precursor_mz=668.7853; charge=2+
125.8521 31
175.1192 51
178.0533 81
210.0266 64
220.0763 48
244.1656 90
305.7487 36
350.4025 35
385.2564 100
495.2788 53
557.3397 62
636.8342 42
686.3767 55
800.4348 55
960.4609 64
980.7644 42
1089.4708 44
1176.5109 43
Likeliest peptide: C[Carbamidomethyl]SEC[Carbamidomethyl]NEATPIR [0.99]
Molecular formula: C51H85N17O21S2; Calculated mass: 1335.5547 Da; Mass error: +1.0 ppm; Share of listed intensity explained: 48%; Cleavages seen: 7 of 10; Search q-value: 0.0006
Peak assignments:
y1	175.1192
a2	220.0763
y3	385.2564
y5	557.3397
y6	686.3767
y7	800.4348
y8	960.4609
y10	1176.5109

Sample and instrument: Protease: trypsin. Instrument: Q Exactive, HCD.